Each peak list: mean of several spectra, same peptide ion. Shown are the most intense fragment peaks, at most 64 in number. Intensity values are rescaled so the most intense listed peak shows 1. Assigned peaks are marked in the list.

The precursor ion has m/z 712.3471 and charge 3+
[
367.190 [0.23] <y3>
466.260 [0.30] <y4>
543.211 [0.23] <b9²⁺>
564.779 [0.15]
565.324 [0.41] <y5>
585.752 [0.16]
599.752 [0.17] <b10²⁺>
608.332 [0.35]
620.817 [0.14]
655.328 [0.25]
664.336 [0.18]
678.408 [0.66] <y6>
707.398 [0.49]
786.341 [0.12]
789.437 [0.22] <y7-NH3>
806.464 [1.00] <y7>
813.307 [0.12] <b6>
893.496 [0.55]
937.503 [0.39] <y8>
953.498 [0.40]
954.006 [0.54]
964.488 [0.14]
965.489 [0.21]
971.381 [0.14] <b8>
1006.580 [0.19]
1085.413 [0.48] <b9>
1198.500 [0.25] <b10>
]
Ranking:
1. FYDSHYSANLMQLVVYGK, probability 0.99
PTMs: none | Elemental formula: C99H143N23O28S | Theoretical neutral mass: 2134.0194 Da | Explained intensity: 54% | Bond coverage: 9 of 17

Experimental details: The biological material was derived from Zea mays. Ion dissociation was performed by CID.